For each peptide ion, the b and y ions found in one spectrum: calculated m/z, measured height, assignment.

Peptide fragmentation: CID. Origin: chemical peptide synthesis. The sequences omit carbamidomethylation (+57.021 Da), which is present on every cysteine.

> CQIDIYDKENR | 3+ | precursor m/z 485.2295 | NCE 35
145.085 1 y(2)^2+
175.119 6 y(1)
273.653 7 y(4)^2+
289.096 19 b(2)
289.162 19 y(2)
331.167 6 y(5)^2+
402.181 6 b(3)
412.698 14 y(6)^2+
418.204 12 y(3)
469.241 76 y(7)^2+
517.208 13 b(4)
526.754 34 y(8)^2+
546.299 7 y(4)
583.263 100 b(9)^2+
583.296 100 y(9)^2+
630.292 6 b(5)
640.285 11 b(10)^2+
647.325 9 y(10)^2+
661.326 8 y(5)
793.355 4 b(6)
824.390 4 y(6)
908.382 1 b(7)
937.474 1 y(7)
1036.477 1 b(8)
1052.501 1 y(8)

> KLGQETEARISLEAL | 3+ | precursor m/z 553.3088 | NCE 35
203.139 3 y(2)
214.137 1 b(4)^2+
242.186 1 b(2)
299.208 1 b(3)
329.182 1 b(6)^2+
332.182 1 y(3)
393.703 1 b(7)^2+
401.245 1 y(7)^2+
429.222 1 b(8)^2+
445.266 1 y(4)
501.285 1 y(9)^2+
507.272 2 b(9)^2+
532.298 1 y(5)
556.309 1 b(5)
563.814 2 b(10)^2+
607.330 5 b(11)^2+
616.330 1 y(11)^2+
645.382 1 y(6)
657.357 1 b(6)
663.872 9 b(12)^2+
680.359 1 y(12)^2+
708.870 4 y(13)^2+
728.394 44 b(13)^2+
763.912 100 b(14)^2+
765.412 16 y(14)^2+
786.399 1 b(7)
801.483 1 y(7)
857.436 1 b(8)
872.520 1 y(8)
1001.563 1 y(9)
1013.537 1 b(9)
1126.621 1 b(10)
1213.654 1 b(11)
1416.733 1 y(13)

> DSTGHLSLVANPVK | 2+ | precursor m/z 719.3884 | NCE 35
246.181 1 y(2)
304.114 1 b(3)
343.234 22 y(3)
361.135 1 b(4)
406.201 1 b(8)^2+
414.253 1 y(8)^2+
455.735 1 b(9)^2+
457.277 13 y(4)
491.254 2 b(10)^2+
498.194 24 b(5)
528.314 26 y(5)
539.324 26 y(10)^2+
548.275 3 b(11)^2+
567.835 13 y(11)^2+
596.801 6 b(12)^2+
611.278 41 b(6)
618.359 21 y(12)^2+
627.382 26 y(6)
646.336 2 b(13)^2+
661.875 43 y(13)^2+
698.310 12 b(7)
740.466 21 y(7)
811.394 15 b(8)
827.499 100 y(8)
910.463 29 b(9)
940.583 63 y(9)
981.500 22 b(10)
1077.641 15 y(10)
1095.543 39 b(11)
1134.663 9 y(11)
1192.596 1 b(12)
1235.711 1 y(12)
1291.664 10 b(13)
1322.743 1 y(13)

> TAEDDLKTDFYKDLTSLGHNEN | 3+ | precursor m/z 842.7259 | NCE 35
262.103 1 y(2)
302.135 9 b(3)
342.159 10 y(6)^2+
376.146 9 y(3)
387.187 4 b(7)^2+
417.162 9 b(4)
436.199 4 y(8)^2+
495.225 10 b(9)^2+
513.205 20 y(4)
532.189 22 b(5)
568.759 9 b(10)^2+
570.227 44 y(5)
614.302 24 y(11)^2+
645.273 100 b(6)
650.291 15 b(11)^2+
683.311 38 y(6)
714.338 24 b(12)^2+
769.368 78 y(13)^2+
770.343 72 y(7)
771.852 78 b(13)^2+
773.368 20 b(7)
828.394 63 b(14)^2+
871.390 54 y(8)
874.415 13 b(8)
877.405 29 y(15)^2+
878.917 23 b(15)^2+
922.433 37 b(16)^2+
941.453 31 y(16)^2+
978.975 42 b(17)^2+
984.474 57 y(9)
989.442 66 b(9)
997.995 32 y(17)^2+
1007.486 22 b(18)^2+
1055.508 43 y(18)^2+
1076.016 78 b(19)^2+
1099.501 62 y(10)
1113.021 38 y(19)^2+
1133.037 27 b(20)^2+
1136.511 25 b(10)
1177.543 55 y(20)^2+
1197.558 36 b(21)^2+
1213.061 11 y(21)^2+
1227.596 18 y(11)
1299.574 37 b(11)
1390.660 5 y(12)
1427.669 13 b(12)
1537.728 4 y(13)
1655.780 2 b(14)
1843.860 1 b(16)

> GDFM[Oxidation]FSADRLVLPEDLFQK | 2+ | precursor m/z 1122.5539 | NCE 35
320.124 1 b(3)
422.240 8 y(3)
467.159 1 b(4)
522.216 1 b(9)^2+
535.324 28 y(4)
578.758 1 b(10)^2+
601.345 1 y(10)^2+
614.228 2 b(5)
628.292 1 b(11)^2+
650.351 11 y(5)
679.396 2 y(11)^2+
684.834 1 b(12)^2+
701.260 1 b(6)
733.361 1 b(13)^2+
736.909 1 y(12)^2+
772.297 2 b(7)
772.428 2 y(13)^2+
779.393 2 y(6)
797.882 1 b(14)^2+
815.944 2 y(14)^2+
876.446 100 y(7)
887.324 4 b(8)
889.478 4 y(15)^2+
911.938 1 b(16)^2+
962.995 2 y(16)^2+
989.530 38 y(8)
1043.425 3 b(9)
1049.501 7 b(18)^2+
1088.599 6 y(9)
1156.509 4 b(10)
1201.683 4 y(10)
1255.578 32 b(11)
1357.784 25 y(11)
1368.662 86 b(12)
1465.714 1 b(13)
1472.811 3 y(12)
1543.848 2 y(13)
1594.757 7 b(14)
1630.880 3 y(14)
1709.784 21 b(15)
1777.948 1 y(15)
1822.868 5 b(16)
1969.936 7 b(17)

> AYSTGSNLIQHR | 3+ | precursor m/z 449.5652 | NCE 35
175.119 1 y(1)
220.622 1 y(3)^2+
235.108 13 b(2)
277.164 1 y(4)^2+
312.178 1 y(2)
322.140 2 b(3)
423.187 1 b(4)
434.243 1 y(7)^2+
440.236 5 y(3)
462.754 5 y(8)^2+
480.209 1 b(5)
513.278 9 y(9)^2+
553.320 2 y(4)
556.794 100 y(10)^2+
567.241 1 b(6)
638.326 2 y(11)^2+
666.405 1 y(5)
681.284 1 b(7)
780.448 1 y(6)
794.368 1 b(8)
1025.549 1 y(9)

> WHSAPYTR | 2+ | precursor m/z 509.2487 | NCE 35
175.119 1 y(1)
241.611 1 b(4)^2+
268.645 1 y(4)^2+
276.167 1 y(2)
290.137 1 b(5)^2+
304.164 1 y(5)^2+
324.146 65 b(2)
347.680 1 y(6)^2+
371.669 1 b(6)^2+
411.178 6 b(3)
416.209 21 y(7)^2+
439.230 1 y(3)
482.215 5 b(4)
536.283 11 y(4)
579.267 1 b(5)
607.320 14 y(5)
694.352 100 y(6)
742.331 1 b(6)
831.411 2 y(7)
843.378 1 b(7)

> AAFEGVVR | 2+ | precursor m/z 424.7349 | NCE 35
143.081 8 b(2)
175.119 11 y(1)
274.187 16 y(2)
280.164 1 y(5)^2+
290.150 19 b(3)
353.698 100 y(6)^2+
373.256 8 y(3)
389.216 15 y(7)^2+
419.193 2 b(4)
430.277 94 y(4)
476.214 2 b(5)
559.320 43 y(5)
575.282 9 b(6)
674.351 6 b(7)
706.388 52 y(6)
777.425 1 y(7)

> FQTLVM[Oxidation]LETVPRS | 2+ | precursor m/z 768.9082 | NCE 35
262.151 3 y(2)
276.134 14 b(2)
359.204 100 y(3)
377.182 9 b(3)
401.227 4 y(7)^2+
458.272 32 y(4)
490.266 9 b(4)
524.279 11 y(9)^2+
559.320 46 y(5)
589.334 14 b(5)
631.345 9 y(11)^2+
688.362 100 y(6)
695.374 19 y(12)^2+
716.387 80 b(12)^2+
736.370 29 b(6)
801.446 17 y(7)
849.454 12 b(7)
948.482 50 y(8)
978.496 15 b(8)
1047.550 48 y(9)
1079.544 25 b(9)
1160.634 81 y(10)
1178.613 63 b(10)
1261.682 34 y(11)
1275.665 1 b(11)

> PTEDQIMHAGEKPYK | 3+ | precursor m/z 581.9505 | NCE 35
199.108 10 b(2)
268.166 1 y(4)^2+
310.176 5 y(2)
328.150 4 b(3)
361.198 1 y(6)^2+
407.229 10 y(3)
443.177 11 b(4)
465.246 12 y(8)^2+
476.713 24 b(8)^2+
512.232 19 b(9)^2+
535.324 9 y(4)
540.743 3 b(10)^2+
587.308 1 y(10)^2+
605.264 8 b(11)^2+
651.337 18 y(11)^2+
664.366 2 y(5)
669.311 3 b(12)^2+
684.320 12 b(6)
708.851 22 y(12)^2+
717.838 3 b(13)^2+
721.388 17 y(6)
773.372 82 y(13)^2+
792.425 21 y(7)
799.369 20 b(14)^2+
815.360 30 b(7)
823.896 100 y(14)^2+
929.484 7 y(8)
952.419 4 b(8)
1060.524 3 y(9)
1173.609 2 y(10)
1209.521 2 b(11)
1337.615 1 b(12)

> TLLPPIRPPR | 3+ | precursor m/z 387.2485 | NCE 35
136.589 1 y(2)^2+
175.119 1 y(1)
185.116 1 y(3)^2+
215.139 16 b(2)
263.166 1 y(4)^2+
272.172 1 y(2)
319.708 1 y(5)^2+
328.223 5 b(3)
368.235 4 y(6)^2+
369.224 1 y(3)
396.261 1 b(7)^2+
416.761 20 y(7)^2+
425.276 1 b(4)
473.303 100 y(8)^2+
493.313 1 b(9)^2+
525.326 1 y(4)
529.845 2 y(9)^2+
735.462 1 y(6)
791.514 1 b(7)